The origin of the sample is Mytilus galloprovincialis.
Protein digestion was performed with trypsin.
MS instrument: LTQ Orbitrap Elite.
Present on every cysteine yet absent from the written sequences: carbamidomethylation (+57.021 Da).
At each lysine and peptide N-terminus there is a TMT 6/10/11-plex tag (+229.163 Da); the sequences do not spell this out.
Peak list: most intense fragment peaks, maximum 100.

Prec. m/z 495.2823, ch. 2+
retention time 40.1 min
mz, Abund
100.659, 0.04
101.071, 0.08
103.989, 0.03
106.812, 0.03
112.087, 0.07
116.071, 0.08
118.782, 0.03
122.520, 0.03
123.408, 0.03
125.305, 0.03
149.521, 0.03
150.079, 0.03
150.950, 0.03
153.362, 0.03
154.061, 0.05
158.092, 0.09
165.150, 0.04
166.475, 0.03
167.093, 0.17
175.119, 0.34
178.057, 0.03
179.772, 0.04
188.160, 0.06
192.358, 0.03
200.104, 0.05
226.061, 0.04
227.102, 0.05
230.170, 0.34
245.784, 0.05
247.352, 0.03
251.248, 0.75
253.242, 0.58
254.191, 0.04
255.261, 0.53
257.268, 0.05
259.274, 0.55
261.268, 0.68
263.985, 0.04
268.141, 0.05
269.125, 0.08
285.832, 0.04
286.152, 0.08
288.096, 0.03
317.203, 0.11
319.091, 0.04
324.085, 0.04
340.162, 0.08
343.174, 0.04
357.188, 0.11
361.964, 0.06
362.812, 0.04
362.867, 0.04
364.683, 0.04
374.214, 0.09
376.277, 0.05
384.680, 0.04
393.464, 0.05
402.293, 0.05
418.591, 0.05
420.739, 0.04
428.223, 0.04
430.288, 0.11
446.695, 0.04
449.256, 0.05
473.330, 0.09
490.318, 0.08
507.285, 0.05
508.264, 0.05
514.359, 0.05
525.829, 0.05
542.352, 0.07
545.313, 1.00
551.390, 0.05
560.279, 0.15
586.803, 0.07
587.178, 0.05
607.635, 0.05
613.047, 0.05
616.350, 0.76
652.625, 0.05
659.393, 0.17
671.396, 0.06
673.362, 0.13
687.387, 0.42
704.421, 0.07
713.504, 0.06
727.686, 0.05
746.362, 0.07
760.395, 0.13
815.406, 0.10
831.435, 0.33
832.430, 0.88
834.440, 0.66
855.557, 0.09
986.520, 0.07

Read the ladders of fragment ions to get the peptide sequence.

Given a precursor m/z of 495.2823 and a charge of 2+, the neutral mass equals 988.550 Da.

y series | from C-terminus | start H2O + H+ (19.018):
y1 175.119: +156.101 = R
y3 374.214: +199.095 = possibly A + Q (order not shown)
y ion 560.279: +186.065 = possibly W, or A + D, or E + G (order not shown)
y ion 673.362: +113.083 = L/I
Beyond the last y ion, up to the whole peptide (MH+): 316.20 = S with the terminal +229.16

b series, read from the N-terminus, starting from a proton (1.007):
b1 317.203: +316.196 = S with the terminal +229.16
b2 430.288: +113.085 = L/I
b3 545.313: +115.025 = D
b4 616.350: +71.037 = A
b5 687.387: +71.037 = A
Last b ion to whole peptide (MH+, less water): 284.16 = possibly Q + R (order not shown)

Across the two ladders, b 687.387 to the complement of y 175.119: 128.06 = Q

The match is the peptide SLDAAQR. Its calculated mass is 988.550 Da. The mass differences alone cannot distinguish L from I.

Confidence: 98%
Peak annotations: 101.071 -> imm(Q) | 112.087 -> imm(R-NH3) | 158.092 -> y_1-NH3 | 175.119 -> y_1 | 230.170 -> cleaved tag | 286.152 -> y_2-NH3 | 317.203 -> b_1 | 357.188 -> y_3-NH3 | 374.214 -> y_3 | 402.293 -> a_2 | 428.223 -> y_4-NH3 | 430.288 -> b_2 | 545.313 -> b_3 | 560.279 -> y_5 | 616.350 -> b_4 | 659.393 -> a_5 | 673.362 -> y_6 | 687.387 -> b_5